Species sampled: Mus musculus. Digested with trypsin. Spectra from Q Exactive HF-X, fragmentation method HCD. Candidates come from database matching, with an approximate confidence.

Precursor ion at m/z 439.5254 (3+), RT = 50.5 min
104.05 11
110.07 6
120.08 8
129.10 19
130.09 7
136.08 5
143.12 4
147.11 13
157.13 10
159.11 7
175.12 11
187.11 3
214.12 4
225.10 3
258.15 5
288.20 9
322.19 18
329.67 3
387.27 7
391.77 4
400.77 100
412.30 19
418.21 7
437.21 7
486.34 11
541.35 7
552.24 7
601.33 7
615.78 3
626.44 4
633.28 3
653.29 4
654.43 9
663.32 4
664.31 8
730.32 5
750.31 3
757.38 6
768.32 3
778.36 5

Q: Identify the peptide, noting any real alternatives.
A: KTGMMDTDDFR
ID confidence: very strong

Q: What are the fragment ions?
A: 104.05 = immonium M, 120.08 = immonium F, 175.12 = y1, 322.19 = y2, 418.21 = b4, 437.21 = y3, 552.24 = y4, 653.29 = y5, 750.31 = y6-H2O, 768.32 = y6

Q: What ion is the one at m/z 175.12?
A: Assignment for m/z 175.12: y1, i.e. the last residue (R), charge 1+.